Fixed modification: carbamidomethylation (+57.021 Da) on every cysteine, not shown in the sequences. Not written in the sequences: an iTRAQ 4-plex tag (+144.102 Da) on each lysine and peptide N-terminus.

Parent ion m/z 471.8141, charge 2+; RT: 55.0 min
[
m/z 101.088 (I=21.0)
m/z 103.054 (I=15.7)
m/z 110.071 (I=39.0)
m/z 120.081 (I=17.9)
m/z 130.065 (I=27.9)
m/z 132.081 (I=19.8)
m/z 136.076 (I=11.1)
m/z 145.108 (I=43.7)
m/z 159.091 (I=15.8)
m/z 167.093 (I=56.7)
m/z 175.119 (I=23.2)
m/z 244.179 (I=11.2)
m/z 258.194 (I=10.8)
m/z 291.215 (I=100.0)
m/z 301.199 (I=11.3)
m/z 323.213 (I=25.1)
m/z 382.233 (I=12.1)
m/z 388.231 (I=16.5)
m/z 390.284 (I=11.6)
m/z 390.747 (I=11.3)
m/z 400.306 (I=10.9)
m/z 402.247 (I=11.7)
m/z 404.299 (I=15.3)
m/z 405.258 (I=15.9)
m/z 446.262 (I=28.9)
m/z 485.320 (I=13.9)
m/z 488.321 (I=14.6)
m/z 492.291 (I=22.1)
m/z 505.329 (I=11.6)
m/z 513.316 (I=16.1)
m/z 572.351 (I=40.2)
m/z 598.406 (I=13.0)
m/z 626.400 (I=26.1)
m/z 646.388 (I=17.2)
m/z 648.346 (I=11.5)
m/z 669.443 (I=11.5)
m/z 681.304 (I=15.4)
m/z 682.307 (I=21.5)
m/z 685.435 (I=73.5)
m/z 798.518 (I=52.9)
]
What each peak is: 175.119 -> y1 +R, 572.351 -> y6, 685.435 -> y7 +L, 258.194 -> b1 +L, 485.320 -> b4 +LGG, 598.406 -> b5 +L, 669.443 -> b6 +A, 400.306 -> a3, 145.108 -> tag ion
Peptide: LLGGLAVR
Estimated confidence: confident
Formula: C40[13C]3H79N12[15N]O10; Mass error: -0.8 ppm; Share of listed intensity explained: 25%; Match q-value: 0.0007; Species: Homo sapiens; Precursor neutral mass: 941.614 Da

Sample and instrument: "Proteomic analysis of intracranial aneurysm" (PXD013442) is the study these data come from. Derived from Homo sapiens. Conditions of this sample: material: brain vessel tissue; groups in itraq mix: control and three intracranial aneurysm subgroups (pooled). Proteins were subjected to digestion with trypsin. Data were collected with HCD fragmentation on LTQ Orbitrap.